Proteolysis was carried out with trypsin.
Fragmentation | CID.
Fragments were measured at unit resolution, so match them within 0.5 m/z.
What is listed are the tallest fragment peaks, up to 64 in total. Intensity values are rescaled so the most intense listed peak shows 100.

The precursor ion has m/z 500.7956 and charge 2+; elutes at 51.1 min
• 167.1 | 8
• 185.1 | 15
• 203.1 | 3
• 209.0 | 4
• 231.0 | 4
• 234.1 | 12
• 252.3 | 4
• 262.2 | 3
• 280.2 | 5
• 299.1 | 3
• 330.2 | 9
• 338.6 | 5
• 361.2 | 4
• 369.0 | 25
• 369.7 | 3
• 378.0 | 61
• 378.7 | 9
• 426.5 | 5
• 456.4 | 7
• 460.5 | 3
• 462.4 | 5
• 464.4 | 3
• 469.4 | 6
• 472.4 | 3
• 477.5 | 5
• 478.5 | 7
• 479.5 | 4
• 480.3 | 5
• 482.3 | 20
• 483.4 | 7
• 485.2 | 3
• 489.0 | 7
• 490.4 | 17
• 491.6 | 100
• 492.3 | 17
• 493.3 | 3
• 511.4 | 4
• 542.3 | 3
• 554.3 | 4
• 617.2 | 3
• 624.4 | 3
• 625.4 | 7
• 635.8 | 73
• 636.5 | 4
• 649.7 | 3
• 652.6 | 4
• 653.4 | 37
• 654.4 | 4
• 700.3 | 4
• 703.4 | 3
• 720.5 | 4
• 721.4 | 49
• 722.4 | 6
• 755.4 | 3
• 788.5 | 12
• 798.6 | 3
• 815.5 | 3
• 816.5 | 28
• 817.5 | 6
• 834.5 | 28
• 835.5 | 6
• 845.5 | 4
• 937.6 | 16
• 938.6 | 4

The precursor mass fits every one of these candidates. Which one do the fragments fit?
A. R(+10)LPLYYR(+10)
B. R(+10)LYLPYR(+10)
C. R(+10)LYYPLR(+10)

Option A: R(+10)LPLYYR(+10).

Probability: 99%
Identified fragments:
491.6 precursor-18^2
721.4 y5
653.4 b5
816.5 b6
834.5 y6
490.4 b4
185.1 y1
788.5 a6
330.2 y2-18
625.4 a5
722.4 y5 M+1
835.5 y6 M+1
280.2 b2
462.4 a4
654.4 b5 M+1
252.3 a2
636.5 b5-17
511.4 y3
703.4 y5-18
262.2 b2-18
624.4 y4
472.4 b4-18